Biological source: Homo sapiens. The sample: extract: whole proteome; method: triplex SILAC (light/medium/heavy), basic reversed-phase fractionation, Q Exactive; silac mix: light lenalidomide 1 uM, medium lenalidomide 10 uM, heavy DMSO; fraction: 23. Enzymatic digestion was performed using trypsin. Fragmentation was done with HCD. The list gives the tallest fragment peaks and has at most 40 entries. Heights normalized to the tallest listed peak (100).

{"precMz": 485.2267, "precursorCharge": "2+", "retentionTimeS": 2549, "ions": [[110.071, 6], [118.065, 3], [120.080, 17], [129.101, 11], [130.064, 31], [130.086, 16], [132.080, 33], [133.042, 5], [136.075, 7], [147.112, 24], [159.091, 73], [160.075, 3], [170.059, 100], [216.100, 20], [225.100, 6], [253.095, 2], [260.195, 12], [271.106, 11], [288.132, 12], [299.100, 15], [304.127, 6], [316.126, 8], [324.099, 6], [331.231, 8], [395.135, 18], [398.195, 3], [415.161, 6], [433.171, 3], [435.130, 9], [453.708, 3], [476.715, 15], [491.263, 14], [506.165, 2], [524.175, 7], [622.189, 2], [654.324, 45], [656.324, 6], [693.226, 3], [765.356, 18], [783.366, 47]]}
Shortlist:
1. WEYC(cam)AIK (99%)
Modified residues: carbamidomethylation on C4; Precursor error: -3.9 ppm; Explained intensity: 54%; Source protein: Hepatocyte growth factor (HGF, P14210); Protein's organism: Homo sapiens; Measured neutral mass: 968.439 Da; Stretches of unproven order: none
Fragment annotation: 147.11 [y1+], 260.20 [y2+], 331.23 [y3+], 491.26 [y4+], 654.32 [y5+], 783.37 [y6+], 316.13 [b2+], 129.10 [y1-H2O+], 130.09 [y1-NH3+], 765.36 [y6-H2O+], 288.13 [a2+], 476.72 [prec-NH3++], 324.10 [internal-YC(cam)], 395.14 [internal-YC(cam)A], 524.18 [internal-EYC(cam)A], 133.04 [immonium C(cam)], 136.08 [immonium Y], 159.09 [immonium W]